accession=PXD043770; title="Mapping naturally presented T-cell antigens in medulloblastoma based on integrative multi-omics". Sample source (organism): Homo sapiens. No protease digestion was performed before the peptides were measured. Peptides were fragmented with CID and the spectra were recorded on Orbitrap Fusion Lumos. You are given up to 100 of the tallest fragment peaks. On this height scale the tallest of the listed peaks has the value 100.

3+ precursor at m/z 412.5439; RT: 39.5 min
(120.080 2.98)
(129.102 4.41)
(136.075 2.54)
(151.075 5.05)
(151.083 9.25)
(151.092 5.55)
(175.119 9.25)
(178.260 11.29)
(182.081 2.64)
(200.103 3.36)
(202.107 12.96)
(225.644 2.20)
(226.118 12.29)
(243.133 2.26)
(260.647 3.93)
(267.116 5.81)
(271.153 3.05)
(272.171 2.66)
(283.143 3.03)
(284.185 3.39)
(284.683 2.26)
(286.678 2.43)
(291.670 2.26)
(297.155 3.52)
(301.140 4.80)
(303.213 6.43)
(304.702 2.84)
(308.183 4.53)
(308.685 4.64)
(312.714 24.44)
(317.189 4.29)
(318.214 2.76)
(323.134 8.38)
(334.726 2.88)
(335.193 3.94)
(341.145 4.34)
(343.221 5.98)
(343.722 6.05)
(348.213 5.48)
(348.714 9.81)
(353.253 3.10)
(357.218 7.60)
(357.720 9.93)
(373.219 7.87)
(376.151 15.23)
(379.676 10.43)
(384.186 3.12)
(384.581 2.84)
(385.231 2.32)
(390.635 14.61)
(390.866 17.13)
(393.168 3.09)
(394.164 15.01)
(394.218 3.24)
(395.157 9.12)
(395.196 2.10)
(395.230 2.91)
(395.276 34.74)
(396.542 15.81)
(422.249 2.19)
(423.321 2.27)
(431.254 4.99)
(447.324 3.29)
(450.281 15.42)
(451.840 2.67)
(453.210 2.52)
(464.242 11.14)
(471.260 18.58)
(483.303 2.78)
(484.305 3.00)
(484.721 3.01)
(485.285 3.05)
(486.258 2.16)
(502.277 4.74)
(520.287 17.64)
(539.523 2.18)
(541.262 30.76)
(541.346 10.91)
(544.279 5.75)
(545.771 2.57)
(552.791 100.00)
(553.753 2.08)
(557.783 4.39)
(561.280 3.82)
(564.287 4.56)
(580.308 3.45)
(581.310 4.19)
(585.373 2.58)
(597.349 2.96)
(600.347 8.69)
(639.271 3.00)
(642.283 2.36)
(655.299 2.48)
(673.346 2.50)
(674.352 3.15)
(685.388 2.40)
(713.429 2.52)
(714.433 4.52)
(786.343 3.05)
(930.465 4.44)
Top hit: MYRMGFFKR [99%]
Elemental formula: C57H86N16O11S2
Theoretical neutral mass: 1234.6103 Da
Precursor mass error: -0.4 ppm
Matched intensity: 25%
Bonds covered: 6 of 8
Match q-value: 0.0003
Organism: Homo sapiens
Matched peaks:
552.791 → y8²⁺
471.260 → y7²⁺
450.281 → y3
175.119 → y1
303.213 → y2
267.116 → a2
544.279 → y8-NH3²⁺
786.343 → b6
639.271 → b5
120.080 → imm(F)
597.349 → y4
136.075 → imm(Y)
225.644 → y3²⁺